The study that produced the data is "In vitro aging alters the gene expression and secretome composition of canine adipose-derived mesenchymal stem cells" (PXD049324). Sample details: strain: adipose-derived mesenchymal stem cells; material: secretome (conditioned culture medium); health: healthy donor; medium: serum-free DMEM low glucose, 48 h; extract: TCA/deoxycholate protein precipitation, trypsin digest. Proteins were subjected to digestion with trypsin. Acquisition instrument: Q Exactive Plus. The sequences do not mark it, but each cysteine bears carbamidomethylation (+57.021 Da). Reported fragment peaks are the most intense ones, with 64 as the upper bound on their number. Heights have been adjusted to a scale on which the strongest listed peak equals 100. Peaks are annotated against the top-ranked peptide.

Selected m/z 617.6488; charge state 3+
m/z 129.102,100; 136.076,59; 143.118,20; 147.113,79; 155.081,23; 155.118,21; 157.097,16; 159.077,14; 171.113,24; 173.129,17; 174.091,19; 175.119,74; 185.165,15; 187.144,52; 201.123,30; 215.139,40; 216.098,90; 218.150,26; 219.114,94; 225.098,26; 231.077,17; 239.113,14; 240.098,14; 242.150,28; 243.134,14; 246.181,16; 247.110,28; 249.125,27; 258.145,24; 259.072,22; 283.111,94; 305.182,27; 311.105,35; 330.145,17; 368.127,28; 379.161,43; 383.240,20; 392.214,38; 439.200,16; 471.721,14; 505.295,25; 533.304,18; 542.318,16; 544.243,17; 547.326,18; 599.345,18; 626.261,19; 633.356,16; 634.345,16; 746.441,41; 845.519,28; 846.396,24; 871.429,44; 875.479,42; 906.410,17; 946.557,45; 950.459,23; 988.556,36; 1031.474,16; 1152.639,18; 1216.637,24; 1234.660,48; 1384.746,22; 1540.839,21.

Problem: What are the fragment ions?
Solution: y1+ +K at 147.113, y2+ +A at 218.150, y3+ +S at 305.182, y4+ +S at 392.214, y5+ +I at 505.295, y6+ +Q at 633.356, y7+ +L at 746.441, y9+ +TV at 946.557, y13+ at 1384.746, y15+ +GV at 1540.839, b2+ +M[+15.9949]Y at 311.105, b3+ +G at 368.127, y1-H2O+ at 129.102, y2-NH3+ at 201.123, y10-H2O++ at 533.304, y11-H2O+ at 1152.639, b2-CH4SO+ at 247.110, b10-H2O++ at 544.243, a2+ at 283.111, imm Y at 136.076

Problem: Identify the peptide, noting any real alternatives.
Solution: M[+15.9949]YGVVDSHTVLQISSAK [almost certain, 99%]

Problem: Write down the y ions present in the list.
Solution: y1, y2, y3, y4, y5, y6, y7, y9, y13 and y15.

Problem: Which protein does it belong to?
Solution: Basement membrane-specific heparan sulfate proteoglycan core protein (HSPG2, A0A8C0RAX9), residues 3111 to 3127 (shared; other genes: 1).

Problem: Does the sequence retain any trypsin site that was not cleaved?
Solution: No missed cleavages.